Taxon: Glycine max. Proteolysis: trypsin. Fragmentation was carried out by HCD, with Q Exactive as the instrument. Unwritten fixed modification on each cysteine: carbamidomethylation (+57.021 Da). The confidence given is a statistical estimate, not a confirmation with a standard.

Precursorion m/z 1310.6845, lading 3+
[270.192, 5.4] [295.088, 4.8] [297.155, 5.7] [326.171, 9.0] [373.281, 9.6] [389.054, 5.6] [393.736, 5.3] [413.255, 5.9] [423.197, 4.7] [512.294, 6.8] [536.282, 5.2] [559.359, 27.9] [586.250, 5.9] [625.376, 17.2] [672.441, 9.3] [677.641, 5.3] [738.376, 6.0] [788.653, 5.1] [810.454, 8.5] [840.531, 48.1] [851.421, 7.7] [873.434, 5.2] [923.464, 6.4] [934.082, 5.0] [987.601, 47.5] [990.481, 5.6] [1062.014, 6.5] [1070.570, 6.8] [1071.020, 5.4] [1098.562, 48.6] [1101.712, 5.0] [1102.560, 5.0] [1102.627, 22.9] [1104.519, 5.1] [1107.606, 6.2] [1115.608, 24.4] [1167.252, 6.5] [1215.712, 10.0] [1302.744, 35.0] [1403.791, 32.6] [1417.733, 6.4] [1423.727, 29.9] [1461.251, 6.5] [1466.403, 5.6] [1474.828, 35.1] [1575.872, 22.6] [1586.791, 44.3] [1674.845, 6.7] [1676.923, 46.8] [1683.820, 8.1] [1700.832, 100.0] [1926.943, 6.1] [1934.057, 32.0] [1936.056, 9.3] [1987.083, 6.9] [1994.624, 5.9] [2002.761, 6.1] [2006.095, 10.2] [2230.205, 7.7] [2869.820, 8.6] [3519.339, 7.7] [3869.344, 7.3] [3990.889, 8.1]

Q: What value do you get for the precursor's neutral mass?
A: The calculation (m/z − 1.00728) × 3 returns 3929.032 Da.

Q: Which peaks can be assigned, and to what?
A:
mz,ion
373.28,y3 +LLK
559.36,y4 +W
672.44,y5 +L
840.53,y7 +PA
987.60,y8 +F
1102.63,y9 +D
1215.71,y10 +L
1302.74,y11 +S
1403.79,y12 +T
1474.83,y13 +A
1575.87,y14 +T
1676.92,y15 +T
1934.06,y18 +GSI
2230.21,y21 +PQA
1115.61,y21 2+
270.19,b2 +LR
512.29,b4 +QN
625.38,b5 +I
810.45,b7 +GQ
1098.56,b10 +NSS
1423.73,b13 +PDI
1586.79,b14 +Y
1700.83,b15 +N
1071.02,b20 2+
1987.08,y19-H2O
1683.82,b15-NH3
990.48,b18-NH3 2+
1062.01,b20-H2O 2+
1070.57,a10
297.16,PQA internal
326.17,PDI internal
413.26,LWL internal

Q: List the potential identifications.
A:
- LRQNIGQNSSPDIYNPQAGSITTATSLDFPALWLLK - 0.99

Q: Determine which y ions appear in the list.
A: y3, y4, y5, y7, y8, y9, y10, y11, y12, y13, y14, y15, y18 and y21.

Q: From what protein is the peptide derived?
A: Glycinin G2 (GY2, P04405), residues 311 to 346.